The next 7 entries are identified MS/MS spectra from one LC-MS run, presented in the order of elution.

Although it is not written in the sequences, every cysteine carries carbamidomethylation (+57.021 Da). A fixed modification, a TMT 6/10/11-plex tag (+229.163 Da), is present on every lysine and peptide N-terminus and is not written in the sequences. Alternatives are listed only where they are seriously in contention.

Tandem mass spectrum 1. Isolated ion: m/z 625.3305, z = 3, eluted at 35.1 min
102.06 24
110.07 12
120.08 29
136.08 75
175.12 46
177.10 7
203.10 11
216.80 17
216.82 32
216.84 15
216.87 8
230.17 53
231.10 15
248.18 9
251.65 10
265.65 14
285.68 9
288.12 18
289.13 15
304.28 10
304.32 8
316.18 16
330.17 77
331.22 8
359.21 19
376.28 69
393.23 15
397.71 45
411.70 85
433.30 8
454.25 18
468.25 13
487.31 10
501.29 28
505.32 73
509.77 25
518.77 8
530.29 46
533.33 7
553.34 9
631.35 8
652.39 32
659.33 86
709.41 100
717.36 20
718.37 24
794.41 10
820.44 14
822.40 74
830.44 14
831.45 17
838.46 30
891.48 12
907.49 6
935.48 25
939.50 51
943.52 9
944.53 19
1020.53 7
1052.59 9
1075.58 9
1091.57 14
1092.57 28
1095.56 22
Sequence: YHEYITEGFEK
Estimated confidence: 99%
Competing matches: none found
Theoretical neutral mass: 1872.9664 Da
Error: +1.8 ppm
Measured neutral mass: 1872.970 Da
Residues the ladder does not order: none
Fragment assignments:
102.06 24 imm E
110.07 12 imm H
120.08 29 imm F
136.08 75 imm Y
175.12 46 unknown
177.10 7 unknown
203.10 11 int. TE-CO
216.80 17 unknown
216.82 32 unknown
216.84 15 unknown
216.87 8 unknown
230.17 53 cleaved tag
231.10 15 int. TE
248.18 9 unknown
251.65 10 unknown
265.65 14 b2^2
285.68 9 unknown
288.12 18 int. TEG
289.13 15 unknown
304.28 10 unknown
304.32 8 unknown
316.18 16 unknown
330.17 77 b3^2
331.22 8 unknown
359.21 19 unknown
376.28 69 y1
393.23 15 b1
397.71 45 unknown
411.70 85 b4^2
433.30 8 unknown
454.25 18 unknown
468.25 13 b5^2
487.31 10 y2-H2O
501.29 28 unknown
505.32 73 y2
509.77 25 b6-H2O^2
518.77 8 b6^2
530.29 46 b2
533.33 7 unknown
553.34 9 unknown
631.35 8 a3
652.39 32 y3
659.33 86 b3
709.41 100 y4
717.36 20 unknown
718.37 24 unknown
794.41 10 a4
820.44 14 y5-H2O
822.40 74 b4
830.44 14 unknown
831.45 17 unknown
838.46 30 y5
891.48 12 unknown
907.49 6 a5
935.48 25 b5
939.50 51 y6
943.52 9 unknown
944.53 19 unknown
1020.53 7 unknown
1052.59 9 y7
1075.58 9 unknown
1091.57 14 unknown
1092.57 28 unknown
1095.56 22 unknown

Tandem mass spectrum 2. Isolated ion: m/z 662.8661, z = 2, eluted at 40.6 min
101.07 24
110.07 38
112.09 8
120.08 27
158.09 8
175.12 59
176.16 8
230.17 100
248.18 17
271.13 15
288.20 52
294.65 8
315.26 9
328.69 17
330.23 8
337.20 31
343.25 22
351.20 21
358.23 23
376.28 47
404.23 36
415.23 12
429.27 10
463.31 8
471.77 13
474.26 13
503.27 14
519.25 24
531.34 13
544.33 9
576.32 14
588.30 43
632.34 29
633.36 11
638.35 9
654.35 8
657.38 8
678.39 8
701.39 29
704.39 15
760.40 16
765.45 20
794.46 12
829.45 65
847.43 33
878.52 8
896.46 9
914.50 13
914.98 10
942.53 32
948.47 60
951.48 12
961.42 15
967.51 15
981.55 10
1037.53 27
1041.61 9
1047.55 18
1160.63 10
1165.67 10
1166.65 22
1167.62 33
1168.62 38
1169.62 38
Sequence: QAFGAFGEIR
Estimated confidence: 99%
Competing matches: none found
Theoretical neutral mass: 1323.7138 Da
Error: +2.9 ppm
Measured neutral mass: 1323.718 Da
Residues the ladder does not order: F3-G4, F6-E8
Fragment assignments:
101.07 24 imm Q
110.07 38 unknown
112.09 8 imm R-NH3
120.08 27 imm F
158.09 8 y1-NH3
175.12 59 y1
176.16 8 unknown
230.17 100 cleaved tag
248.18 17 unknown
271.13 15 unknown
288.20 52 y2
294.65 8 unknown
315.26 9 unknown
328.69 17 unknown
330.23 8 a1
337.20 31 unknown
343.25 22 unknown
351.20 21 unknown
358.23 23 b1
376.28 47 unknown
404.23 36 unknown
415.23 12 unknown
429.27 10 b2
463.31 8 unknown
471.77 13 unknown
474.26 13 unknown
503.27 14 unknown
519.25 24 unknown
531.34 13 unknown
544.33 9 unknown
576.32 14 unknown
588.30 43 unknown
632.34 29 unknown
633.36 11 b4
638.35 9 unknown
654.35 8 prec-NH3^2
657.38 8 unknown
678.39 8 unknown
701.39 29 unknown
704.39 15 b5
760.40 16 unknown
765.45 20 unknown
794.46 12 unknown
829.45 65 unknown
847.43 33 unknown
878.52 8 unknown
896.46 9 y8
914.50 13 unknown
914.98 10 unknown
942.53 32 unknown
948.47 60 unknown
951.48 12 unknown
961.42 15 unknown
967.51 15 y9
981.55 10 unknown
1037.53 27 b8
1041.61 9 unknown
1047.55 18 unknown
1160.63 10 unknown
1165.67 10 unknown
1166.65 22 unknown
1167.62 33 unknown
1168.62 38 unknown
1169.62 38 unknown

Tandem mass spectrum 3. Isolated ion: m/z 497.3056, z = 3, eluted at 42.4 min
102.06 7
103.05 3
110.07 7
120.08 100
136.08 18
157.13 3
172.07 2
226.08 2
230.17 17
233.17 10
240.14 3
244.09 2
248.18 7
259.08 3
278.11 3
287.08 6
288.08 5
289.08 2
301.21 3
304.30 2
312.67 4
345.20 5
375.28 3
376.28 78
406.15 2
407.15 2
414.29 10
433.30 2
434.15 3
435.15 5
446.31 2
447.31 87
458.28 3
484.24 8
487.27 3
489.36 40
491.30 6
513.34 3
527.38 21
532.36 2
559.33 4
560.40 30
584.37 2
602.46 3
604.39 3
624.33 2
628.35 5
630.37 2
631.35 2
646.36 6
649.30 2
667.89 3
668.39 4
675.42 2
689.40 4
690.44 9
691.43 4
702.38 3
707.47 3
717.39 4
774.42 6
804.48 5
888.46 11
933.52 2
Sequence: DLTSAGNLLK
Estimated confidence: 99%
Competing matches: none found
Theoretical neutral mass: 1488.8917 Da
Error: +2.2 ppm
Measured neutral mass: 1488.895 Da
Residues the ladder does not order: none
Fragment assignments:
102.06 7 unknown
103.05 3 unknown
110.07 7 unknown
120.08 100 unknown
136.08 18 unknown
157.13 3 unknown
172.07 2 unknown
226.08 2 unknown
230.17 17 cleaved tag
233.17 10 unknown
240.14 3 unknown
244.09 2 unknown
248.18 7 unknown
259.08 3 unknown
278.11 3 unknown
287.08 6 unknown
288.08 5 unknown
289.08 2 unknown
301.21 3 unknown
304.30 2 unknown
312.67 4 unknown
345.20 5 b1
375.28 3 unknown
376.28 78 y1
406.15 2 unknown
407.15 2 unknown
414.29 10 unknown
433.30 2 unknown
434.15 3 unknown
435.15 5 unknown
446.31 2 unknown
447.31 87 unknown
458.28 3 b2
484.24 8 unknown
487.27 3 unknown
489.36 40 y2
491.30 6 prec-H2O^3
513.34 3 unknown
527.38 21 unknown
532.36 2 unknown
559.33 4 b3
560.40 30 unknown
584.37 2 unknown
602.46 3 unknown
604.39 3 unknown
624.33 2 unknown
628.35 5 b4-H2O
630.37 2 unknown
631.35 2 unknown
646.36 6 b4
649.30 2 unknown
667.89 3 unknown
668.39 4 unknown
675.42 2 unknown
689.40 4 unknown
690.44 9 unknown
691.43 4 unknown
702.38 3 unknown
707.47 3 unknown
717.39 4 b5
774.42 6 b6
804.48 5 unknown
888.46 11 b7
933.52 2 unknown

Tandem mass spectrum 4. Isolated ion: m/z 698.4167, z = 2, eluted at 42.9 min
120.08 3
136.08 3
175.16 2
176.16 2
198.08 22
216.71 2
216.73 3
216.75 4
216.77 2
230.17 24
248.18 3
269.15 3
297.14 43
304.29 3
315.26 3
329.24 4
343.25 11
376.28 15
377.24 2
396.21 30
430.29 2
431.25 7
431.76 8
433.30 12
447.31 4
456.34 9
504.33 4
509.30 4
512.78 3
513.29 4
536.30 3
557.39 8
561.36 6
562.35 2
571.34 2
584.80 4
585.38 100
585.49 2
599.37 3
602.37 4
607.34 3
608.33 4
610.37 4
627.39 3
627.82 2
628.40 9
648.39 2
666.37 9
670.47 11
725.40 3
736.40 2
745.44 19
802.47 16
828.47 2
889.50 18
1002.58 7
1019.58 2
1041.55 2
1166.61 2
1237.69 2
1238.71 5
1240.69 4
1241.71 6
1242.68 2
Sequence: FSGSLLEGK
Estimated confidence: 90%
Competing matches: none found
Theoretical neutral mass: 1394.8175 Da
Error: +1.0 ppm
Measured neutral mass: 1394.819 Da
Residues the ladder does not order: S2-S4
Fragment assignments:
120.08 3 imm F
136.08 3 unknown
175.16 2 unknown
176.16 2 unknown
198.08 22 unknown
216.71 2 unknown
216.73 3 unknown
216.75 4 unknown
216.77 2 unknown
230.17 24 cleaved tag
248.18 3 unknown
269.15 3 unknown
297.14 43 unknown
304.29 3 unknown
315.26 3 unknown
329.24 4 unknown
343.25 11 unknown
376.28 15 y1
377.24 2 b1
396.21 30 unknown
430.29 2 unknown
431.25 7 unknown
431.76 8 unknown
433.30 12 y2
447.31 4 unknown
456.34 9 unknown
504.33 4 unknown
509.30 4 unknown
512.78 3 unknown
513.29 4 unknown
536.30 3 unknown
557.39 8 unknown
561.36 6 unknown
562.35 2 y3
571.34 2 unknown
584.80 4 unknown
585.38 100 unknown
585.49 2 unknown
599.37 3 unknown
602.37 4 unknown
607.34 3 unknown
608.33 4 b4
610.37 4 unknown
627.39 3 unknown
627.82 2 unknown
628.40 9 unknown
648.39 2 unknown
666.37 9 unknown
670.47 11 unknown
725.40 3 unknown
736.40 2 unknown
745.44 19 unknown
802.47 16 unknown
828.47 2 unknown
889.50 18 unknown
1002.58 7 y8-NH3
1019.58 2 y8
1041.55 2 unknown
1166.61 2 unknown
1237.69 2 unknown
1238.71 5 unknown
1240.69 4 unknown
1241.71 6 unknown
1242.68 2 unknown

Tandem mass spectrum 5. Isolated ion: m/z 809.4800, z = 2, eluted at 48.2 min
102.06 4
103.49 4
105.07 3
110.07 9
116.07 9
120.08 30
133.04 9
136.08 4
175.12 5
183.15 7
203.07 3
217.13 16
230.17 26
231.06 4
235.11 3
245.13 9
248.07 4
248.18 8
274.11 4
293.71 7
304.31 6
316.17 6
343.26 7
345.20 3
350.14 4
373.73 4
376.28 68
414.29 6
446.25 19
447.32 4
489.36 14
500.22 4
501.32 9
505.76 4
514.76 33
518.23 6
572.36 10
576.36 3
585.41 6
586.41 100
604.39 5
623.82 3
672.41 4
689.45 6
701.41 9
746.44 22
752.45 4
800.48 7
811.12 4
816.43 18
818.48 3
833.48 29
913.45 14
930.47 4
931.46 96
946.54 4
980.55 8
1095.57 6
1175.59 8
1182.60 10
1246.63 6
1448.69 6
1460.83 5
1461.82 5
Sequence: DTLLQELEAK
Estimated confidence: 99%
Competing matches: none found
Theoretical neutral mass: 1616.9391 Da
Error: +3.9 ppm
Measured neutral mass: 1616.945 Da
Residues the ladder does not order: none
Fragment assignments:
102.06 4 imm E
103.49 4 unknown
105.07 3 unknown
110.07 9 unknown
116.07 9 unknown
120.08 30 unknown
133.04 9 unknown
136.08 4 unknown
175.12 5 unknown
183.15 7 unknown
203.07 3 unknown
217.13 16 unknown
230.17 26 cleaved tag
231.06 4 unknown
235.11 3 unknown
245.13 9 unknown
248.07 4 unknown
248.18 8 unknown
274.11 4 unknown
293.71 7 unknown
304.31 6 unknown
316.17 6 unknown
343.26 7 unknown
345.20 3 b1
350.14 4 unknown
373.73 4 unknown
376.28 68 y1
414.29 6 unknown
446.25 19 b2
447.32 4 y2
489.36 14 unknown
500.22 4 unknown
501.32 9 unknown
505.76 4 unknown
514.76 33 unknown
518.23 6 unknown
572.36 10 unknown
576.36 3 y3
585.41 6 unknown
586.41 100 unknown
604.39 5 unknown
623.82 3 unknown
672.41 4 b4
689.45 6 y4
701.41 9 unknown
746.44 22 unknown
752.45 4 unknown
800.48 7 b5
811.12 4 unknown
816.43 18 unknown
818.48 3 y5
833.48 29 unknown
913.45 14 unknown
930.47 4 unknown
931.46 96 unknown
946.54 4 y6
980.55 8 unknown
1095.57 6 unknown
1175.59 8 unknown
1182.60 10 unknown
1246.63 6 unknown
1448.69 6 unknown
1460.83 5 unknown
1461.82 5 unknown

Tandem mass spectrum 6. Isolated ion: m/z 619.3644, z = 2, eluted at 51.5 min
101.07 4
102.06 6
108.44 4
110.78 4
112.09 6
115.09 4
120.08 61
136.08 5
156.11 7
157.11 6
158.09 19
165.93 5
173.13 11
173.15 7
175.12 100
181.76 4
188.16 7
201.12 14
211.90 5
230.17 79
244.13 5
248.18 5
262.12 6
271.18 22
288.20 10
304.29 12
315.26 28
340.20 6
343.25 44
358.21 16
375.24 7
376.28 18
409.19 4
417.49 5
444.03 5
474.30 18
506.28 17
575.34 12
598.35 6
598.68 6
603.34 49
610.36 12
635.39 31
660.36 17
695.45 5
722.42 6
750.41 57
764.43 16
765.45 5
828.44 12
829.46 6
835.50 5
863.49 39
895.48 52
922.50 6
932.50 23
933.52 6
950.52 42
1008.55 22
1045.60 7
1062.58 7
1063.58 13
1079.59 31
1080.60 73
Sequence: IMEFLSLR
Estimated confidence: 99%
Competing matches: none found
Theoretical neutral mass: 1236.7103 Da
Error: +3.2 ppm
Measured neutral mass: 1236.714 Da
Residues the ladder does not order: none
Fragment assignments:
101.07 4 unknown
102.06 6 imm E
108.44 4 unknown
110.78 4 unknown
112.09 6 imm R-NH3
115.09 4 unknown
120.08 61 imm F
136.08 5 unknown
156.11 7 unknown
157.11 6 y1-H2O
158.09 19 y1-NH3
165.93 5 unknown
173.13 11 int. LS-CO
173.15 7 unknown
175.12 100 y1
181.76 4 unknown
188.16 7 unknown
201.12 14 int. LS
211.90 5 unknown
230.17 79 cleaved tag
244.13 5 unknown
248.18 5 unknown
262.12 6 unknown
271.18 22 y2-NH3
288.20 10 y2
304.29 12 unknown
315.26 28 a1
340.20 6 unknown
343.25 44 b1
358.21 16 y3-NH3
375.24 7 y3
376.28 18 unknown
409.19 4 unknown
417.49 5 unknown
444.03 5 unknown
474.30 18 b2
506.28 17 unknown
575.34 12 a3
598.35 6 unknown
598.68 6 unknown
603.34 49 b3
610.36 12 prec-H2O^2
635.39 31 y5
660.36 17 unknown
695.45 5 unknown
722.42 6 a4
750.41 57 b4
764.43 16 y6
765.45 5 unknown
828.44 12 unknown
829.46 6 unknown
835.50 5 a5
863.49 39 b5
895.48 52 y7
922.50 6 unknown
932.50 23 b6-H2O
933.52 6 unknown
950.52 42 b6
1008.55 22 unknown
1045.60 7 b7-H2O
1062.58 7 unknown
1063.58 13 unknown
1079.59 31 unknown
1080.60 73 unknown

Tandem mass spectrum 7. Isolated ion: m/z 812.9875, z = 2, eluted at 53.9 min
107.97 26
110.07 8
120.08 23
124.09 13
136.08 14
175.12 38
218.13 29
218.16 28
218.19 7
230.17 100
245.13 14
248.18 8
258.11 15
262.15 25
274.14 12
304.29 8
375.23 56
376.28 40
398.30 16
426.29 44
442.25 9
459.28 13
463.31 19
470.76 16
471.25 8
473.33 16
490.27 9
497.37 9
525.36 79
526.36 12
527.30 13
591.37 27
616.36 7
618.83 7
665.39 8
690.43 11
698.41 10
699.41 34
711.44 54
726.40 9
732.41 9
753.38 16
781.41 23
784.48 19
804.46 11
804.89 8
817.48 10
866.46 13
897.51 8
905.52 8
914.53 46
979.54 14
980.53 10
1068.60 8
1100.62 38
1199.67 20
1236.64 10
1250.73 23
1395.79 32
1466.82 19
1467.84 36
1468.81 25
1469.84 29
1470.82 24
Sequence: PVVWPTLLDLSR
Estimated confidence: 99%
Competing matches: none found
Theoretical neutral mass: 1623.9551 Da
Error: +3.3 ppm
Measured neutral mass: 1623.960 Da
Residues the ladder does not order: P1-V2, T6-D9
Fragment assignments:
107.97 26 unknown
110.07 8 unknown
120.08 23 unknown
124.09 13 unknown
136.08 14 unknown
175.12 38 y1
218.13 29 unknown
218.16 28 unknown
218.19 7 unknown
230.17 100 cleaved tag
245.13 14 y2-NH3
248.18 8 unknown
258.11 15 unknown
262.15 25 y2
274.14 12 unknown
304.29 8 unknown
375.23 56 y3
376.28 40 unknown
398.30 16 a2
426.29 44 b2
442.25 9 unknown
459.28 13 unknown
463.31 19 unknown
470.76 16 unknown
471.25 8 unknown
473.33 16 unknown
490.27 9 unknown
497.37 9 a3
525.36 79 b3
526.36 12 unknown
527.30 13 unknown
591.37 27 unknown
616.36 7 unknown
618.83 7 unknown
665.39 8 unknown
690.43 11 unknown
698.41 10 y6-H2O
699.41 34 y6-NH3
711.44 54 b4
726.40 9 unknown
732.41 9 unknown
753.38 16 unknown
781.41 23 unknown
784.48 19 unknown
804.46 11 prec-NH3^2
804.89 8 unknown
817.48 10 y7
866.46 13 unknown
897.51 8 y8-NH3
905.52 8 unknown
914.53 46 y8
979.54 14 unknown
980.53 10 unknown
1068.60 8 unknown
1100.62 38 y9
1199.67 20 y10
1236.64 10 unknown
1250.73 23 b9
1395.79 32 unknown
1466.82 19 unknown
1467.84 36 unknown
1468.81 25 unknown
1469.84 29 unknown
1470.82 24 unknown

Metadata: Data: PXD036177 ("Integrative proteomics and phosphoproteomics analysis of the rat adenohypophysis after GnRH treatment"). This sample is of Rattus norvegicus origin. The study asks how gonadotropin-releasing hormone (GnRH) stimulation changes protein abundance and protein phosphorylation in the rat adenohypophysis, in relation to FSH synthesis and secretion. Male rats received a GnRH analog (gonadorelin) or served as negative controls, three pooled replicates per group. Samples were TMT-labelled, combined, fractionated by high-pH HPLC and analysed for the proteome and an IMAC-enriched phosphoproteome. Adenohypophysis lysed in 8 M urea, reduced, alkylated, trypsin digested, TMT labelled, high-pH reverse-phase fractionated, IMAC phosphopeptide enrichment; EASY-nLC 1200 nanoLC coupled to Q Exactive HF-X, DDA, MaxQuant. The sample: material: adenohypophysis; multiplexed conditions: negative control and GnRH (gonadorelin) treated. Proteins were cut into peptides with trypsin. The experiment used HCD for fragmentation.